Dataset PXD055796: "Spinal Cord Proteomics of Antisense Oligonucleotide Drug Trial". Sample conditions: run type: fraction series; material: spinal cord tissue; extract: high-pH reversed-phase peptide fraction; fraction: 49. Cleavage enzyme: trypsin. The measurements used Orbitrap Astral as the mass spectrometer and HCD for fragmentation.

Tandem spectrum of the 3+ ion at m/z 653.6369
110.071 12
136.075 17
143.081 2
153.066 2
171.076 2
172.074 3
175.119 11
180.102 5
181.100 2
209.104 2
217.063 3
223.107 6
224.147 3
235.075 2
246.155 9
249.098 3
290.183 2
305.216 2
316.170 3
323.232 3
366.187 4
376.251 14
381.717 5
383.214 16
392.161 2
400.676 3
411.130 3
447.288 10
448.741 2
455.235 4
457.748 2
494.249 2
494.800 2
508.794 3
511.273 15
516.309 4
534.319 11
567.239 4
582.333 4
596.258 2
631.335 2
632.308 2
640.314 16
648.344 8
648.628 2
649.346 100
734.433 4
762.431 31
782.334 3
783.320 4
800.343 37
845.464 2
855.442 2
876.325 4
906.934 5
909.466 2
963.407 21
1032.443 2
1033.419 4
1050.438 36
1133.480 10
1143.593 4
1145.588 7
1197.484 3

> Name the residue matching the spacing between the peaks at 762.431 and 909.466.
The gap equals 147.035 and corresponds to methionine (M) with oxidation, which has a residue mass of 147.035.

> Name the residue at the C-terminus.
R, arginine.

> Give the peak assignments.
b4+ at 649.346, y6+ at 800.343, y8+ at 1050.438, b5+ at 762.431, y7+ at 963.407, immonium Y at 136.075, y3+ at 383.214, y5+ at 640.314, y4+ at 511.273, b1+ at 376.251, immonium H at 110.071, b3+ at 534.319, y1+ at 175.119, y9-CH4SO+ at 1133.480, b2+ at 447.288, y2+ at 246.155, y3-NH3+ at 366.187, y8-NH3+ at 1033.419, b3-H2O+ at 516.309, y6-NH3+ at 783.320, a5+ at 734.433, internal-M[Oxidation]S-H2O at 217.063, y9+ at 1197.484, y6++ at 400.676, y6-H2O+ at 782.334, internal-SYC[Carbamidomethyl] at 411.130, y4-NH3+ at 494.249, internal-M[Oxidation]S at 235.075, internal-HA at 209.104, b6-CH4SO+ at 845.464, y6-NH3++ at 392.161, b4-H2O+ at 631.335, tag ion at 305.216, b6+ at 909.466, p-CH4SO+++ at 632.308

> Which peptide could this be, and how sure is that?
[TMTpro]-AASDLM[Oxidation]SYC[Carbamidomethyl]EQHAR
How sure: 0.99

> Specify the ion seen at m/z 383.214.
m/z 383.214 is assigned as y3+, that is, the last 3 residues (HAR), charge 1+.

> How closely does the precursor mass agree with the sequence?
Expected m/z 653.6388; deviation -3.0 ppm.